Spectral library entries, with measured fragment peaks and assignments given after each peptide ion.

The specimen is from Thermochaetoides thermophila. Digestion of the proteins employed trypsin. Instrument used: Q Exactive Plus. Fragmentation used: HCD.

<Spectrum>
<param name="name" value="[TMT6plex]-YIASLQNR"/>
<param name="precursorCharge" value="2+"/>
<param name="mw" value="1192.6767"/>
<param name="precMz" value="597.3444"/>
<mass>110.071 112.087 136.075 158.092 173.149 173.461 173.471 175.118 230.169 248.180 255.108 272.134 365.238 366.140 383.165 393.232 400.191 478.321 506.316 529.771 530.304 534.303 543.787 563.807 564.810 571.313 577.353 580.318 588.341 588.834 593.312 617.335 646.375 664.387 668.358 688.372 728.381 730.387 736.387 749.473 756.373 757.380 759.458 777.470 794.495 801.456 839.413 840.417 841.418 877.530 905.418 905.527 954.483 964.520 969.476 970.483 971.487 1018.526 1019.561 1021.543 1035.562 1036.558 1038.568 1039.565</mass>
<rel_int>2 3 3 6 2 3 6 22 33 6 3 10 9 3 3 21 3 3 11 2 2 2 3 23 100 3 12 2 6 15 6 5 7 28 2 18 5 6 2 4 3 5 6 14 2 25 2 3 6 3 2 11 2 17 3 6 10 2 6 6 12 47 40 51</rel_int>
<label>"" "Imm-R-NH3" "Imm-Y" "y1-NH3" "" "" "" "y1" "intact tag" "" "" "y2-NH3" "a1" "" "" "b1" "y3-NH3" "a2" "b2" "" "y4" "" "" "" "" "" "b3" "" "parent-H2O²⁺" "parent-NH3²⁺" "" "y5" "b4-H2O" "b4" "" "y6" "" "" "" "a5" "" "" "b5-H2O" "b5" "" "y7" "" "" "" "a6" "" "b6" "" "" "" "" "" "" "b7" "" "" "" "" ""</label>
</Spectrum>
Match confidence: 99%

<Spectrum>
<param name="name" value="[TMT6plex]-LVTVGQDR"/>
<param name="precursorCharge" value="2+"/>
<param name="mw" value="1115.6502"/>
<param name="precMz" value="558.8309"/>
<mass>106.948 112.087 116.070 158.092 173.149 173.461 173.471 175.118 186.152 229.167 230.169 248.180 273.119 290.145 315.258 343.253 351.744 376.275 401.177 414.327 423.160 441.172 442.321 445.239 458.199 475.224 487.287 499.345 525.358 536.818 543.369 549.825 550.320 553.319 574.293 598.411 614.442 615.331 624.428 642.437 658.320 658.380 675.340 699.459 716.491 722.903 750.917 757.438 758.419 758.919 774.409 778.464 827.519 830.437 856.509 887.494 941.514 942.544 944.516 958.530 959.529 961.538 962.538 972.485</mass>
<rel_int>3 7 4 9 4 6 16 76 3 3 50 12 14 3 17 38 3 5 3 3 3 9 31 3 6 8 4 5 6 11 37 15 11 3 7 3 7 5 11 32 3 4 29 17 3 5 3 5 8 20 54 3 14 3 4 24 4 52 9 18 78 76 100 3</rel_int>
<label>"" "Imm-R-NH3" "" "y1-NH3" "" "" "" "y1" "" "" "intact tag" "" "y2-NH3" "y2" "a1" "b1" "" "" "y3-NH3" "a2" "" "" "b2" "" "y4-NH3" "y4" "" "" "b3-H2O" "" "b3" "parent-H2O²⁺" "parent-NH3²⁺" "" "y5" "" "a4" "" "b4-H2O" "b4" "y6-NH3" "" "y6" "b5" "" "" "" "" "" "" "y7" "" "b6" "" "" "" "" "b7" "" "" "" "" "" ""</label>
</Spectrum>
Match confidence: 99%